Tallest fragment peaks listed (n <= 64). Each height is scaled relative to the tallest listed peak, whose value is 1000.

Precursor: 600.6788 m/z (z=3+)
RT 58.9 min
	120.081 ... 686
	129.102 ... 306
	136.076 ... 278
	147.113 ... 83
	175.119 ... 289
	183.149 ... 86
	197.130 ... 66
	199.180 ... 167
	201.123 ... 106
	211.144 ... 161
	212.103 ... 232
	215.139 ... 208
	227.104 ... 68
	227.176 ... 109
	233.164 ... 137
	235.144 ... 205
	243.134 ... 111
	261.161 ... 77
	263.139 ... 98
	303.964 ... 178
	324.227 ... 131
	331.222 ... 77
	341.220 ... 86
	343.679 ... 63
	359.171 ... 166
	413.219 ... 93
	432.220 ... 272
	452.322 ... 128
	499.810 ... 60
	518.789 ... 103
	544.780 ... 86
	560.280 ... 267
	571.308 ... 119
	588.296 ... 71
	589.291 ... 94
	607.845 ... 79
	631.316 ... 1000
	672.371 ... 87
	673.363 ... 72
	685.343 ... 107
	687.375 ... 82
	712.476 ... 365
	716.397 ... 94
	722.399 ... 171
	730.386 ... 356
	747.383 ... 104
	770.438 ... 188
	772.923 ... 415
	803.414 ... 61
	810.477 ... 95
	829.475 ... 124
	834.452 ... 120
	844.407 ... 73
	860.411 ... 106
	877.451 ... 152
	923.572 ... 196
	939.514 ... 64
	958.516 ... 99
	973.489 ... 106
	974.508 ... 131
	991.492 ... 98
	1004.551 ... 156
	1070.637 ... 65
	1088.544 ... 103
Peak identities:
175.119: y1
432.220: y4
560.280: y5
631.316: y6
730.386: y7
877.451: y8
991.492: y9
1088.544: y10
544.780: y10^2+
770.438: y14^2+
261.161: b2
712.476: b6
923.572: b8
1070.637: b9
973.489: y9-H2O
235.144: b4-NH3^2+
233.164: a2
183.149: int PI-CO
199.180: int II-CO
211.144: int PI
212.103: int PN
227.176: int II
324.227: int PII
359.171: int PNF
452.322: int LKPI
120.081: imm. F
Peptide matches:
1. FLKPIIPNFVAQGAER: 0.99
Modifications: none; Theoretical neutral mass: 1799.0094 Da; Error: +2.9 ppm; Matched intensity: 56%; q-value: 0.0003; Precursor neutral mass: 1799.015 Da

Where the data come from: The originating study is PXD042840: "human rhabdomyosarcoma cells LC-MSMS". Taxonomy: Homo sapiens. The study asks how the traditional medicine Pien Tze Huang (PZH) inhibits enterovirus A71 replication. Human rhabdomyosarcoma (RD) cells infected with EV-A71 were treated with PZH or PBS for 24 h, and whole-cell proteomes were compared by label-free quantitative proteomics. Sample details: strain: RD cell line; EV-A71 strain H; material: cells; medium: DMEM with 2% FBS; treatment: EV-A71 infection + Pien Tze Huang; dose: 20 µg/mL Pien Tze Huang; MOI 0.01; time: 24 h. Protease for the digest: trypsin. Instrument = Q Exactive HF; fragmentation = HCD.